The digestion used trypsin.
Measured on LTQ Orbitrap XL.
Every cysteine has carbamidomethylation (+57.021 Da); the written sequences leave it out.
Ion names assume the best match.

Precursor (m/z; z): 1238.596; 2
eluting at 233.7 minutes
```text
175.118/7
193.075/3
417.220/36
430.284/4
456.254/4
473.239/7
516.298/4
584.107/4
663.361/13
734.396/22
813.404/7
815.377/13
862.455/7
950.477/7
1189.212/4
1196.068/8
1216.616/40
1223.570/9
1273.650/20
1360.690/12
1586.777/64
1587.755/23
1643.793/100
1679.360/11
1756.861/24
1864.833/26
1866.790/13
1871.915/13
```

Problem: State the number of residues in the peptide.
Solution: It has 23 residues.

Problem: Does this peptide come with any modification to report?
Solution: None.

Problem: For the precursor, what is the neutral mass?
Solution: The m/z less the proton mass (1.00728), all multiplied by 2, is 2475.177 Da.

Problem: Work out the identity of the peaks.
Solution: 175.118 is y(1), 417.220 is y(4), 473.239 is b(4)-NH3, 516.298 is y(5), 663.361 is y(6), 734.396 is y(7), 813.404 is y(16)-H2O^2, 862.455 is y(8), 1216.616 is y(11), 1273.650 is y(12), 1360.690 is y(13), 1586.777 is y(15), 1643.793 is y(16), 1756.861 is y(17), 1871.915 is y(18)

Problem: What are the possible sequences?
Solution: QTFLDDLGPESGPAWQAFVGNAR (99%)

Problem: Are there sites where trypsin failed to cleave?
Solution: None were missed.

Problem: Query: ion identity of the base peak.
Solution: Peak m/z 1643.793 -> y(16): the last 16 residues (GPESGPAWQAFVGNAR), charge 1+.

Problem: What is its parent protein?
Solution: Acyl-homoserine lactone acylase QuiP (quiP, Q88NU6), residues 614 to 636.